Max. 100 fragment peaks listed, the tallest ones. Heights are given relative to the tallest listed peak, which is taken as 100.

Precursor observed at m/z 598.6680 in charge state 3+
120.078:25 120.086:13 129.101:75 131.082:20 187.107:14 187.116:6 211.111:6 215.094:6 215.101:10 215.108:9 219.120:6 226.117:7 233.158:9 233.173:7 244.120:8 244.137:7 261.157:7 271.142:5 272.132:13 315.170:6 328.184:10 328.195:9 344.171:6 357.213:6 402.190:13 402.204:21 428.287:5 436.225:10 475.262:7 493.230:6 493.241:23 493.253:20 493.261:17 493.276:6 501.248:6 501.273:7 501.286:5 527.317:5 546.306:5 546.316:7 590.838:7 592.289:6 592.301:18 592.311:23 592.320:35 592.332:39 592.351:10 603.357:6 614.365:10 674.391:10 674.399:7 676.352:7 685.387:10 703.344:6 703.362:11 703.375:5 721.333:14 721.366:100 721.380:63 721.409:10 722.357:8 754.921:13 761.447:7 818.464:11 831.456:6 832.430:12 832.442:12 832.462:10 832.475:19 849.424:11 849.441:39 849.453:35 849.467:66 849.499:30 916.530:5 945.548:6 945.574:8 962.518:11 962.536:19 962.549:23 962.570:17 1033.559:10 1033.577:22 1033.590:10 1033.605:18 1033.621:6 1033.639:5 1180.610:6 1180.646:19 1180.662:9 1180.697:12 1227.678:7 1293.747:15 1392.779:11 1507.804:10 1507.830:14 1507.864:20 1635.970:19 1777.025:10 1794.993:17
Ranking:
1. SAKDVLFAIKEVGFRGG [99%]
Mods: none; Chemical formula: C82H132N22O23; Monoisotopic mass: 1792.9836 Da; Error: -0.8 ppm; Intensity explained: 36%; Backbone bonds with an ion: 13 of 16; Source protein: Cochlin (COCH, O43405); Organism: Homo sapiens; Observed mass: 1792.982 Da; Residues the ladder does not order: S1-A2, F14-R15
Peaks accounted for: imm(F) = 120.078; a2 = 131.082; y3-NH3 = 272.132; int AKD = 315.170; int DVL = 328.184; int KEV = 357.213; b4 = 402.204; y4 = 436.225; int DVLF = 475.262; y5 = 493.253; b5 = 501.273; y11++ = 590.838; y6 = 592.320; b6 = 614.365; y7-H2O = 703.344; y7 = 721.366; y7 isotope = 722.357; b7 = 761.447; y15++ = 818.464; b15++ = 831.456; y8-NH3 = 832.430; b8 = 832.462; y8 = 849.453; b9 = 945.548; y9 = 962.536; y10 = 1033.577; y11 = 1180.646; y12 = 1293.747; y13 = 1392.779; y14 = 1507.830; y15 = 1635.970

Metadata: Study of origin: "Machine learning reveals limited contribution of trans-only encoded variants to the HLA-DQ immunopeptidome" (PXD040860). The sample originates from Homo sapiens. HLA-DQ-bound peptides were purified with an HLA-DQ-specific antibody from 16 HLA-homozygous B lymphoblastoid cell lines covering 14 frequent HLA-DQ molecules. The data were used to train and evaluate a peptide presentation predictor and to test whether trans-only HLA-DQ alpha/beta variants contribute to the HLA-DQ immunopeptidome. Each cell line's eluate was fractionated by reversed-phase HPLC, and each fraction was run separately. Sample conditions: run type: fraction series; strain: IHW09043; material: HLA-homozygous B lymphoblastoid cells; medium: RPMI with 15% fetal bovine serum and sodium pyruvate; extract: HLA-DQ-bound peptides (SPVL3 antibody affinity eluate); fraction: RP-HPLC fraction 24. The analysis was done without digesting the sample with a protease. The peptides were measured on TripleTOF 5600.